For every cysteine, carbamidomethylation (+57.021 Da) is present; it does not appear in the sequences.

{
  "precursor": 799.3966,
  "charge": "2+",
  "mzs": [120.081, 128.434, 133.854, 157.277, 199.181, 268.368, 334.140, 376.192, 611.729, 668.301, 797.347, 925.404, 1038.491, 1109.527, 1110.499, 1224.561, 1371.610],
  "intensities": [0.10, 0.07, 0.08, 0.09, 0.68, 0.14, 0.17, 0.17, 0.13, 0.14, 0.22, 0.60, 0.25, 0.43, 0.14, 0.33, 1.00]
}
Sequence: ILFDALQEYESNR [confident]
Formula: C71H108N18O24; Calculated monoisotopic mass: 1596.7784 Da; Precursor mass error: +0.2 ppm; Matched intensity: 87%; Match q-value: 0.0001; Protein match: Uncharacterized protein LOC113504486 (LOC113504486, A0A7E5WPF0); Protein positions: 92-104; Measured neutral mass: 1596.779 Da
Matched peaks: imm F = 120.08 | a2 = 199.18 | int. FDA = 334.14 | y3 = 376.19 | y5 = 668.30 | y6 = 797.35 | y7 = 925.40 | y8 = 1038.49 | y9 = 1109.53 | y10 = 1224.56 | y11 = 1371.61

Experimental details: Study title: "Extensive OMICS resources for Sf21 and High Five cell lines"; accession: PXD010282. Organisms in this study: Spodoptera frugiperda and Trichoplusia ni. Recorded for this sample: strain: High Five; material: cells; extract: tryptic peptides, high pH reversed-phase prefractionated; method: MaxQuant Andromeda peak list, HCD FTMS. The sample was digested using trypsin. Peaks come from MaxQuant's processed lists, in which most multiply charged fragments are given as 1+.